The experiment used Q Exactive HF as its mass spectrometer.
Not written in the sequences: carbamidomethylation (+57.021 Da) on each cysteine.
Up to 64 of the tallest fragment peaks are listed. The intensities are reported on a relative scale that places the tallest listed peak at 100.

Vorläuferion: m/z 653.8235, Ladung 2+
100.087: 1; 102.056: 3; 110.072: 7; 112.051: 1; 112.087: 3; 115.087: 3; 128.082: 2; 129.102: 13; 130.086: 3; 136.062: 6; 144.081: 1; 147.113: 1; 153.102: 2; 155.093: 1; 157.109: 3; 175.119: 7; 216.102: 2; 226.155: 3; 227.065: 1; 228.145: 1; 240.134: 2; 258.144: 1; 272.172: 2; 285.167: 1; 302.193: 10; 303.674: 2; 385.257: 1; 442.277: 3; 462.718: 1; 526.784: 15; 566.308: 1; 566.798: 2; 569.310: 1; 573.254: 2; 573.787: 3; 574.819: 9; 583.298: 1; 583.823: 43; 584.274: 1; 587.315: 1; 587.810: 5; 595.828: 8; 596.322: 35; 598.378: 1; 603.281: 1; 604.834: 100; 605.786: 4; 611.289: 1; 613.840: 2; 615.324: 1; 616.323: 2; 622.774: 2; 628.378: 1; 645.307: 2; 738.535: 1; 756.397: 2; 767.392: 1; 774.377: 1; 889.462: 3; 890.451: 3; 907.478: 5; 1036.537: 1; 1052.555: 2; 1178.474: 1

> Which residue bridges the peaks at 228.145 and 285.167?
The observed gap, 57.022, agrees with the residue mass of glycine (G), 57.021.

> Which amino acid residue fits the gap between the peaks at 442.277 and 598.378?
Taking the difference yields 156.101, in agreement with arginine (R), residue mass 156.101.

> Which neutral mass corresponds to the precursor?
Mass (neutral) 1305.632 Da, computed as (m/z − 1.00728) × 2.

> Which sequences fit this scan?
* RAGS(+79.97)QERGPLR | 0.99

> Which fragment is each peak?
imm E 102.056 | imm R-17 112.087 | y1-18 157.109 | y1 175.119 | b2 228.145 | b3 285.167 | y3 385.257 | y4 442.277 | y10-98^2+ 526.784 | y5 598.378 | prec-98^2+ 604.834 | b6-98 611.289 | prec-17^2+ 645.307 | b7-98 767.392 | y10-98 1052.555

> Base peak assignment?
The peak at m/z 604.834 is assigned to prec-98^2+, which represents the whole peptide after loss of phosphoric acid.

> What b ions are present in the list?
b2 and b3.